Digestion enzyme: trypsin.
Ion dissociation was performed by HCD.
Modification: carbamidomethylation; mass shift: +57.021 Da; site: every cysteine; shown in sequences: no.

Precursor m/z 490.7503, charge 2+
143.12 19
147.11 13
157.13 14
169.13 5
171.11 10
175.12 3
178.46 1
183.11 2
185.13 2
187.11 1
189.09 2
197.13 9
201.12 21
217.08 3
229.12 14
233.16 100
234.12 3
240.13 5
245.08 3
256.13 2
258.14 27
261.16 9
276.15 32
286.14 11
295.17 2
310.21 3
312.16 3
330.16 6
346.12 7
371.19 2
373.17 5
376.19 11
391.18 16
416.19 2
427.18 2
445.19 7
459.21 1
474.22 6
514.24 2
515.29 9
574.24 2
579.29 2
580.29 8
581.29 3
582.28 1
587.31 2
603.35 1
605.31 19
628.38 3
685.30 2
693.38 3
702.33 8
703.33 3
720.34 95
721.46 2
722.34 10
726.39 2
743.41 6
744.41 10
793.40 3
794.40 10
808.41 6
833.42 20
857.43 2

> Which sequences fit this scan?
FIDLTDEK
Assignment confidence: confident, 99%

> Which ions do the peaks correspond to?
233.16  a2
720.34  y6
276.15  y2
258.14  y2-H2O
201.12  int. ID-CO
833.42  y7
605.31  y5
391.18  y3
229.12  int. ID
147.11  y1
376.19  b3
261.16  b2
702.33  y6-H2O
445.19  int. DLTD
346.12  int. TDE
330.16  int. DLT
474.22  y4-H2O
373.17  y3-H2O
312.16  int. DLT-H2O
217.08  int. TD
245.08  int. DE
189.09  int. TD-CO
587.31  y5-H2O
459.21  int. LTDE